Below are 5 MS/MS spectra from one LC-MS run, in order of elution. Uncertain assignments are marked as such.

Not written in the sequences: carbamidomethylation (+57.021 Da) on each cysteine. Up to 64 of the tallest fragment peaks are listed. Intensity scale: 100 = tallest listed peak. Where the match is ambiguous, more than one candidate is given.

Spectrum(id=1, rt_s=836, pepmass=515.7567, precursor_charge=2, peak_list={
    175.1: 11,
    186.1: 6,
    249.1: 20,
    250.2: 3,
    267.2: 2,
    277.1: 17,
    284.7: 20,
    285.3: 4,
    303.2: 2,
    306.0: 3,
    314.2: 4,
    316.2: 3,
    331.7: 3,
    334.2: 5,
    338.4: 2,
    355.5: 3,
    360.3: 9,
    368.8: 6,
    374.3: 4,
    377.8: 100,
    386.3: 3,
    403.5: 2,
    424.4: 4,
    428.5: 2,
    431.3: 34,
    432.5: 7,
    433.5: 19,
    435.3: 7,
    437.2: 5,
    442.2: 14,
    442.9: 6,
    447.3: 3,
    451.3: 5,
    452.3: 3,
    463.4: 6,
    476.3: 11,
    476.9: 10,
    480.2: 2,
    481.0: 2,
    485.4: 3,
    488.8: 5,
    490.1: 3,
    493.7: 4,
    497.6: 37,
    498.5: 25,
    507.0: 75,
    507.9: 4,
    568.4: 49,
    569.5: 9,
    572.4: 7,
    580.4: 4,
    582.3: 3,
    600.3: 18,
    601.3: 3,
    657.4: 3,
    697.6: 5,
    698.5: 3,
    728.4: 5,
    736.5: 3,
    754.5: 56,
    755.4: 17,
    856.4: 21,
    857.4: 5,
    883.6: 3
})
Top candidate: FEGEHGAKR
Assignment confidence: almost certain, 99%
Labelled peaks:
377.8 y7^2
507.0 p-H2O^2
754.5 y7
568.4 y5
431.3 y4
856.4 b8
249.1 a2
284.7 y5^2
433.5 y8-H2O^2
600.3 b5
277.1 b2
755.4 y7 13C
442.2 y8^2
175.1 y1
569.5 y5 13C
432.5 y4 13C
463.4 b4
857.4 b8 13C
728.4 b7
334.2 b3
285.3 y2-H2O
374.3 y3
582.3 b5-H2O
601.3 b5 13C
316.2 b3-H2O
657.4 b6
303.2 y2

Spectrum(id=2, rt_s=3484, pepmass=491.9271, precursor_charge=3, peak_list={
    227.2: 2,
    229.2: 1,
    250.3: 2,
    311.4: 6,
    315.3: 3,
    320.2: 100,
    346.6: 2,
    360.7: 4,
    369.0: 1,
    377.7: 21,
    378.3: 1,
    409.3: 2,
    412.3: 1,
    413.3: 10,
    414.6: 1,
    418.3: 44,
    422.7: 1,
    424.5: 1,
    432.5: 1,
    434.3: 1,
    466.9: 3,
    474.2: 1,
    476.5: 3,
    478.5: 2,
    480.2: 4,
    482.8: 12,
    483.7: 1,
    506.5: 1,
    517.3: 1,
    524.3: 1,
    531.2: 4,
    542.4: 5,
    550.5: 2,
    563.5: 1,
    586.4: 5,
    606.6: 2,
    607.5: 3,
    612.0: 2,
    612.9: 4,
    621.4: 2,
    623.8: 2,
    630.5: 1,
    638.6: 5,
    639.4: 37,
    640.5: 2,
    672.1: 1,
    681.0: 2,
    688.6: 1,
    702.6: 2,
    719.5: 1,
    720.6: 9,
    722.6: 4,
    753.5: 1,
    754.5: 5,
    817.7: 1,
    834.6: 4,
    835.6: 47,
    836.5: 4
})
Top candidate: unknown

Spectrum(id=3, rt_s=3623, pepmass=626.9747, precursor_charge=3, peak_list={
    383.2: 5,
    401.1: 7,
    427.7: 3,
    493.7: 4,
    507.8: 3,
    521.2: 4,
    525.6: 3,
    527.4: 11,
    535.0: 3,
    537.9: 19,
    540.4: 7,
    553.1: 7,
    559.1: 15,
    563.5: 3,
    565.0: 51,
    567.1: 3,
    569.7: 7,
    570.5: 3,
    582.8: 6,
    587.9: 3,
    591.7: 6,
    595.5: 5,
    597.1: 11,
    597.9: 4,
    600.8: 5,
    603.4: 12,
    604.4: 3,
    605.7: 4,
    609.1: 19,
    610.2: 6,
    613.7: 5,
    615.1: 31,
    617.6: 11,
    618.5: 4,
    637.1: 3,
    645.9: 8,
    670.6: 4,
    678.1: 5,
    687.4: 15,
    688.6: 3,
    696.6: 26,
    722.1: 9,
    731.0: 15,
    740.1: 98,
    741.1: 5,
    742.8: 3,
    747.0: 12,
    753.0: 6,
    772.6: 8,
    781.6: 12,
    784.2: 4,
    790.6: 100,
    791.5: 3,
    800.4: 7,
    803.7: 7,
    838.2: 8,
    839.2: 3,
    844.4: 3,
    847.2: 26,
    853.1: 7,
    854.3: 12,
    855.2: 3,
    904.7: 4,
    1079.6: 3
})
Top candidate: ADLTSTTDHHIFEVHR
Assignment confidence: almost certain, 99%
Labelled peaks:
790.6 y13^2
740.1 y12^2
565.0 y14^3
696.6 y11^2
847.2 y14^2
537.9 y8^2
687.4 y5
731.0 y12-H2O^2
781.6 y13-H2O^2
603.4 y15^3
597.1 b11^2
527.4 y13^3
645.9 y10^2
800.4 y6
383.2 b4-H2O
595.5 y9^2
1079.6 b10
688.6 y5 13C

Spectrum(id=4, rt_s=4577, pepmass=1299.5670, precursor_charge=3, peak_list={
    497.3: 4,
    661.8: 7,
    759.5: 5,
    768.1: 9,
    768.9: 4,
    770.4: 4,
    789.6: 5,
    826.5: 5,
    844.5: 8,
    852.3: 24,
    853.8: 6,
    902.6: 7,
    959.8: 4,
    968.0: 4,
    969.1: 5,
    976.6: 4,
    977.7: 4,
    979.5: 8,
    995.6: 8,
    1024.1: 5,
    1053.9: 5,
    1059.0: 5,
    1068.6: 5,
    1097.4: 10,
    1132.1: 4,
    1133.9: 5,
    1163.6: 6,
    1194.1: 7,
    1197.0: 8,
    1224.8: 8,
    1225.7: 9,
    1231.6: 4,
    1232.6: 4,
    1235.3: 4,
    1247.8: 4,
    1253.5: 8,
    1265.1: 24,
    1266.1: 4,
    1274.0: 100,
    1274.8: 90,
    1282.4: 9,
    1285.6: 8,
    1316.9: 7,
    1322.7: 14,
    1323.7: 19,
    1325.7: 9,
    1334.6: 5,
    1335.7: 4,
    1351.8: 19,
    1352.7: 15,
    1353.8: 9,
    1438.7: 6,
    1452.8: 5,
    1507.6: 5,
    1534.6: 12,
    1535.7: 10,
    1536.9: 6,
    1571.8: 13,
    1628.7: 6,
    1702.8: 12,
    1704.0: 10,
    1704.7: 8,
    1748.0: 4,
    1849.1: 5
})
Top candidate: TTDYEKQEQEVPGLQSEMTPAPDCGETSYQGHQR
Assignment confidence: highly likely, 90%
Labelled peaks:
1274.0 y23^2
852.3 y15^2
1351.8 b11
1352.7 b11 13C
1322.7 y11
1534.6 y13
1702.8 y15
1704.0 y15 13C
1535.7 y13 13C
768.1 y13^2
1224.8 a10 or y22^2
995.6 b8
902.6 y16^2
977.7 b8-H2O
1232.6 y32^3
976.6 y8
770.4 y6-H2O
968.0 y17^2
497.3 y4

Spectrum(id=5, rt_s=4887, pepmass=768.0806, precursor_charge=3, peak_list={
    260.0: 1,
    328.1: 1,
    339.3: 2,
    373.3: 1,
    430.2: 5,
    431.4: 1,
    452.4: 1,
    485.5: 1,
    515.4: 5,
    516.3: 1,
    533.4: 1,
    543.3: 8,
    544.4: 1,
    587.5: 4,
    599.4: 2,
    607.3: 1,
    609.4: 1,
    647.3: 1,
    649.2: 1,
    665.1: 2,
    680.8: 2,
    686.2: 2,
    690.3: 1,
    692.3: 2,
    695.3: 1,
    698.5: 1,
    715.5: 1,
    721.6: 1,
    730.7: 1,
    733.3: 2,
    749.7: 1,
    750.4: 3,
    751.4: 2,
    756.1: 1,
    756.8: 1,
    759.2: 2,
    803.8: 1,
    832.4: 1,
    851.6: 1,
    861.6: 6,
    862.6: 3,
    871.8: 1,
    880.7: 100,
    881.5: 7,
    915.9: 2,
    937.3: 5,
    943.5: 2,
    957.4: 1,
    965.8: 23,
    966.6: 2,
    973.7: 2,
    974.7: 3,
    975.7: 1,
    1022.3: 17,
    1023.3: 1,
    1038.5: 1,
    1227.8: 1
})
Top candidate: LDEDKQTIEQQIYVNPLKK
Assignment confidence: highly likely, 90%
Labelled peaks:
861.6 y7
974.7 y8
862.6 y7 13C
665.1 b11^2
943.5 b8
599.4 y5
692.3 y17^3
975.7 y8 13C

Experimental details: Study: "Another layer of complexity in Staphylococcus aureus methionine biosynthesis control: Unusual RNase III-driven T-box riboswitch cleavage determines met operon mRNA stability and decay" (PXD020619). The material is from Staphylococcus aureus subsp. aureus str. Newman. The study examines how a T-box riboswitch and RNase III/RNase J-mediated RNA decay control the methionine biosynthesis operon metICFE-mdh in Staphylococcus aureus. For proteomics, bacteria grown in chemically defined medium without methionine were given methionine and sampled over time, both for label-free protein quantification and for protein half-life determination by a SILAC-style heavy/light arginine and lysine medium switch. Enzymatic digestion was performed using trypsin. Fragmentation technique: CID. Fragments were measured at unit resolution, so match them within 0.5 m/z.